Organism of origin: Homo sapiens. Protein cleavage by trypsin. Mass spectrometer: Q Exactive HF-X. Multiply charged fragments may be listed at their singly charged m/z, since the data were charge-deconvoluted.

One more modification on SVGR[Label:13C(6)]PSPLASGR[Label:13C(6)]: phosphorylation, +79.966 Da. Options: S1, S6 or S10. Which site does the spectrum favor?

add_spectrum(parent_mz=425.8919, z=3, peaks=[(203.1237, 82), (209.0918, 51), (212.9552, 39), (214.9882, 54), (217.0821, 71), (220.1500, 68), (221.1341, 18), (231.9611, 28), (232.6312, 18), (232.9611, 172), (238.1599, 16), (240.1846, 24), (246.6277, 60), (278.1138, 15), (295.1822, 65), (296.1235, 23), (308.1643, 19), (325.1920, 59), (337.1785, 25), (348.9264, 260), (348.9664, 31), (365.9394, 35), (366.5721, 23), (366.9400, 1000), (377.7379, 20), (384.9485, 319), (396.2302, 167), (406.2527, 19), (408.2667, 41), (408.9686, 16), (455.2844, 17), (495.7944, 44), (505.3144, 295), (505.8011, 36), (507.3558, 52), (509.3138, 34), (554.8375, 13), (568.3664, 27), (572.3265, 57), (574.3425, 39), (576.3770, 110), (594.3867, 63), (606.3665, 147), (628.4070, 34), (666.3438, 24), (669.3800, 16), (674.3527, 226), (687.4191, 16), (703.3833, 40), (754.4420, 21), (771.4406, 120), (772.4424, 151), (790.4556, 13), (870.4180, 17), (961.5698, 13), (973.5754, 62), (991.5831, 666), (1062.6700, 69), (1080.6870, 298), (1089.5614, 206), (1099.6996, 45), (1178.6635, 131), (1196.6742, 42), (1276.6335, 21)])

The ion evidence from y3 at 325.1920, y4 at 396.2302 and y6 at 606.3665 matches a modified S6 and not a modification on S10. The modification must be on S6, not on S1, to fit b4 at 406.2527, y8 at 870.4180 and y10 at 1089.5614. S6 is the modified position, so the peptide reads SVGR[Label:13C(6)]PS[Phospho]PLASGR[Label:13C(6)].

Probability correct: 98%
Peak assignments: 238.1599 is y2, 325.1920 is y3, 396.2302 is y4, 509.3138 is y5, 606.3665 is y6, 870.4180 is y8, 1089.5614 is y10, 406.2527 is b4, 220.1500 is y2-H2O, 221.1341 is y2-NH3, 308.1643 is y3-NH3, 772.4424 is y8-H3PO4, 991.5831 is y10-H3PO4, 572.3265 is b6-H3PO4, 669.3800 is b7-H3PO4